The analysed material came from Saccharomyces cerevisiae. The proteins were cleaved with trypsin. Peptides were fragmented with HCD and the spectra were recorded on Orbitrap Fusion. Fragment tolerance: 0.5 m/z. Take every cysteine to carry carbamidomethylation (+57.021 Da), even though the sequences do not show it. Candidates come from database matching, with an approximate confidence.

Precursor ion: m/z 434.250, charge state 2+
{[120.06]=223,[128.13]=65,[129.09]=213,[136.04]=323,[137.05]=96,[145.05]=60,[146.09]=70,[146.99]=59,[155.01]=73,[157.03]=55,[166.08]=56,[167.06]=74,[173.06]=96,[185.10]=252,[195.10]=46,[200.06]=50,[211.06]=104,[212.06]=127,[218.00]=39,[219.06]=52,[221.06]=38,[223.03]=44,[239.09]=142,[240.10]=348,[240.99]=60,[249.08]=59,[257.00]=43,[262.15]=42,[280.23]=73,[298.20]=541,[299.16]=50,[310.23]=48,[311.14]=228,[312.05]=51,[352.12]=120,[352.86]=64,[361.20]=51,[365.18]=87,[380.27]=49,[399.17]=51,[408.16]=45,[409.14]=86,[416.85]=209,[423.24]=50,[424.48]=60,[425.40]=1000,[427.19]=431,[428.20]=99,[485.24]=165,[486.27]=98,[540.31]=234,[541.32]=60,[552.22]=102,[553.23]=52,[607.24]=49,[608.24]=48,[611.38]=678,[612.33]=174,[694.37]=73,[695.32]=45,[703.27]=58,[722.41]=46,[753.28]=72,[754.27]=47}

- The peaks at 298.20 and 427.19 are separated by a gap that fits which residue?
  The step is 128.99; glutamate (E) has residue mass 129.04 and matches it.

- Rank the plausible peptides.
  QQALELR[+10.0083]
ID confidence: 99%

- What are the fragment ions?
  185.10: y1; 298.20: y2; 427.19: y3; 540.31: y4; 611.38: y5; 257.00: b2; 167.06: y1-18; 280.23: y2-18; 409.14: y3-18; 722.41: y6-17; 239.09: b2-18; 240.10: b2-17; 311.14: b3-17; 423.24: b4-18; 552.22: b5-18; 425.40: parent-18^2; 428.20: y3 13C; 541.32: y4 13C; 612.33: y5 13C

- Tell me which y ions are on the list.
  y1, y2, y3, y4 and y5.